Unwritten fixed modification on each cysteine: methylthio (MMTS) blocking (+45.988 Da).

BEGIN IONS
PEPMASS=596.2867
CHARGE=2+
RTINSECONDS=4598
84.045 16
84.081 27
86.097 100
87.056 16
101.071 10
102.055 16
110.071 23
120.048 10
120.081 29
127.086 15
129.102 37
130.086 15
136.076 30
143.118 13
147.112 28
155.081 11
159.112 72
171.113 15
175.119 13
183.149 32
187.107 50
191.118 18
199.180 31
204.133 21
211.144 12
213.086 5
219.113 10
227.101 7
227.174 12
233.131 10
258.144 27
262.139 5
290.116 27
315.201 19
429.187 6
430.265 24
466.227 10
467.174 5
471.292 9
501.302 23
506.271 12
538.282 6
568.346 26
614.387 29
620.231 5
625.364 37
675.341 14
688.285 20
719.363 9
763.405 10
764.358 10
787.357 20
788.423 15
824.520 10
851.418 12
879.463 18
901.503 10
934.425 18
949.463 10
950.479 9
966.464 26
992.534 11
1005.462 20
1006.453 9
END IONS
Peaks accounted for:
* 147.112 = y1
* 315.201 = y3
* 688.285 = y6
* 787.357 = y7
* 934.425 = y8
* 1005.462 = y9
* 187.107 = b2
* 258.144 = b3
* 129.102 = y1-18
* 130.086 = y1-17
* 159.112 = a2
* 84.081 = imm. K-17
* 110.071 = imm. H
* 120.081 = imm. F
Top candidate: SVAFVSCHPAK
Conf.: 99%
Next best: none
Mods: only the fixed ones | Calculated mass: 1190.5576 Da | Explained intensity: 33% | Bonds covered: 6 of 10 | Species: Saccharomyces cerevisiae | Residues the ladder does not order: S1-V2, S6-H8, P9-A10
Probable co-eluting peptide: AAM[Oxidation]LYGPPGIGK [z=2] - y2 204.133, b3 290.116, y5 471.292, y6 568.346, y7 625.364, y8 788.423

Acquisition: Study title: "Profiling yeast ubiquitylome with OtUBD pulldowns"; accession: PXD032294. The material is from Saccharomyces cerevisiae. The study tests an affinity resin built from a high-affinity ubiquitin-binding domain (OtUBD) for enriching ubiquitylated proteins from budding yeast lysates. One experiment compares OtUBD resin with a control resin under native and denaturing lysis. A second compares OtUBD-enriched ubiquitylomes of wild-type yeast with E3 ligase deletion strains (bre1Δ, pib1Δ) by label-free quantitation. Experimental condition: material: whole cell lysate, affinity pulldown eluate; medium: YPD; time: mid-exponential phase. Protein cleavage by trypsin. Measurements were performed with Q Exactive as the instrument.